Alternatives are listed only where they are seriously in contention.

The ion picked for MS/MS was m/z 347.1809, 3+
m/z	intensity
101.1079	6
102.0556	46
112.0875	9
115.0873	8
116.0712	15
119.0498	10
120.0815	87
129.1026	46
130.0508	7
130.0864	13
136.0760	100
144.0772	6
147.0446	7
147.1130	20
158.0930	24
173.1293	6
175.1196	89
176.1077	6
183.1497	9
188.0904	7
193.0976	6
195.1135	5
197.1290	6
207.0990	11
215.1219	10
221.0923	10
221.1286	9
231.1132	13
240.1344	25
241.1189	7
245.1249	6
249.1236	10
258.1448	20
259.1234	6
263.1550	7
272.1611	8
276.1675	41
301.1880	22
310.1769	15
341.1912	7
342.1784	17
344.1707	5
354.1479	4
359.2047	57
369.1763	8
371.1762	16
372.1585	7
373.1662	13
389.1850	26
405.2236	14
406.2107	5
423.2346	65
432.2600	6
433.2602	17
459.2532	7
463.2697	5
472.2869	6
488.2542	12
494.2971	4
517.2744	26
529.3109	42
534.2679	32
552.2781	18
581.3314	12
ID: KEMVEFTR
ID confidence: near certain
Modifications: none
Monoisotopic mass: 1038.5168 Da
Intensity explained: 49%
Specificity: one end was not made by the enzyme
Fragment annotation: [(101.1079, "a1"), (102.0556, "imm E"), (112.0875, "imm R-NH3"), (120.0815, "imm F"), (158.0930, "y1-NH3"), (175.1196, "y1"), (221.1286, "FT-CO internal"), (231.1132, "FT-H2O internal"), (240.1344, "b2-H2O"), (241.1189, "b2-NH3"), (249.1236, "FT internal"), (258.1448, "b2"), (276.1675, "y2"), (371.1762, "b3-H2O"), (372.1585, "b3-NH3"), (389.1850, "b3"), (405.2236, "y3-H2O"), (406.2107, "y3-NH3"), (423.2346, "y3"), (488.2542, "b4"), (534.2679, "y4-H2O"), (552.2781, "y4")]

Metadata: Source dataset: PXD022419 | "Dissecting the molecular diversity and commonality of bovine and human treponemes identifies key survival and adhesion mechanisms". Recorded for this sample: material: cell pellet. Enzymatic digestion was performed using trypsin. Acquisition was done on Q Exactive.